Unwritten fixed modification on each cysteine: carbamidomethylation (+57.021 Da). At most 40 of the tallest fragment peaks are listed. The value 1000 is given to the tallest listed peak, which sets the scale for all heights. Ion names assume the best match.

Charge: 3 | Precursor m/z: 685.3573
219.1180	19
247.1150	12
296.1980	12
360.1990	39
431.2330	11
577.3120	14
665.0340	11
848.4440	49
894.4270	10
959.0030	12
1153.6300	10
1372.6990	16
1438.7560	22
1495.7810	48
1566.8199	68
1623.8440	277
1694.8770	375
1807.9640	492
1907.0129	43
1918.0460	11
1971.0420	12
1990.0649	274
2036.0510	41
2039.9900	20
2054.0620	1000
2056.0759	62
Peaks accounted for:
- 1153.63: y10
- 577.31: y10^2
- 1438.76: y13
- 1495.78: y14
- 1566.82: y15
- 1623.84: y16
- 1694.88: y17
- 1807.96: y18
- 1907.01: y19
- 247.12: b2
- 360.20: b3
- 431.23: b4
- 296.20: b3-64
- 219.12: a2
- 2054.06: precursor
Possible peptides:
1. M[+15.9949]VIAGAGAVDHSQ[+0.9840]LVELAQK | tentative, 40%
2. M[+15.9949]VIAGAGAVDHSQLVELAQ[+0.9840]K | tentative, 40%
Protein: mitochondrial processing peptidase (AM587_10010230, W2LCI8); Organism: Phytophthora nicotianae

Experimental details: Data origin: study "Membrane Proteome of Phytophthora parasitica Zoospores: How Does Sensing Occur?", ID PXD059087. Sample: Phytophthora nicotianae. Sample details: material: zoospore flagella membrane fraction; time: zoospore stage; medium: V8 liquid medium, then 2% water agar for 7 days, zoospores released in water; extract: membrane-enriched (Mem-PER), SDS-PAGE gel band in-gel tryptic digest. The peptides result from digestion with trypsin. The instrument in this experiment was timsTOF Pro.